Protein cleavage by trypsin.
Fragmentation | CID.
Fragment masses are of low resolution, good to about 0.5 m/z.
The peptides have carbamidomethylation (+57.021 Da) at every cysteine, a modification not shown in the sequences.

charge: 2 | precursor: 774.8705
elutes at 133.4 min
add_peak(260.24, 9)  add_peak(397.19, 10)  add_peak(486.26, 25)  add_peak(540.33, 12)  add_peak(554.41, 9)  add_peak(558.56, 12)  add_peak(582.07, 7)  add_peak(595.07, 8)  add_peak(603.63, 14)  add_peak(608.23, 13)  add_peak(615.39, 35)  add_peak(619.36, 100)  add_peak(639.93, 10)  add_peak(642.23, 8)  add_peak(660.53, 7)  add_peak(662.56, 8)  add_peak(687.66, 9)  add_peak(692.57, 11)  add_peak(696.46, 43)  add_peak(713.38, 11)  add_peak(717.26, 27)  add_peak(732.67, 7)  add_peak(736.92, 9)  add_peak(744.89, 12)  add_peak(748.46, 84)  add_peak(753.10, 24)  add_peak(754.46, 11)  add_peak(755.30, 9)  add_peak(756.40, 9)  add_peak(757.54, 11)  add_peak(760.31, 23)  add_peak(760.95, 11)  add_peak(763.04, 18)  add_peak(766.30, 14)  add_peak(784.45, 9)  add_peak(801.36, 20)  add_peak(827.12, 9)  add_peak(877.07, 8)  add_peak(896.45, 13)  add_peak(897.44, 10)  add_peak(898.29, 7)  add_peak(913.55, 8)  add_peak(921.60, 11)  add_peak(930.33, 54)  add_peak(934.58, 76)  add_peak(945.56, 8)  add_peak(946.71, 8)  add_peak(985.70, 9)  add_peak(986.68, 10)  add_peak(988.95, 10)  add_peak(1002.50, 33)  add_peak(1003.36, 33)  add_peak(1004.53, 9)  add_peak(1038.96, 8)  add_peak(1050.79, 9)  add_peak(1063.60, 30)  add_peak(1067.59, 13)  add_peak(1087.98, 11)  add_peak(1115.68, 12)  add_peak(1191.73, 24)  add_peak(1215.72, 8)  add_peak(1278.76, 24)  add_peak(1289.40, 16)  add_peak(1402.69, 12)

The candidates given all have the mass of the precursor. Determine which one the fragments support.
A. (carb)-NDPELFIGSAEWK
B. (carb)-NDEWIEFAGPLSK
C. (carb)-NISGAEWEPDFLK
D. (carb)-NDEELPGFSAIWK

C = (carb)-NISGAEWEPDFLK. The b and y ion matches total 4 for A, 2 for B, 15 for C and 3 for D.

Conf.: 0.90
Labelled peaks: y2 at 260.24; y5 at 619.36; y6 at 748.46; y7 at 934.58; y8 at 1063.60; y10 at 1191.73; y11 at 1278.76; y11(2+) at 639.93; y12(2+) at 696.46; b5 at 486.26; b6 at 615.39; b7 at 801.36; b8 at 930.33; b12 at 1402.69; b4-18 at 397.19; b7-17 at 784.45; b8-17 at 913.55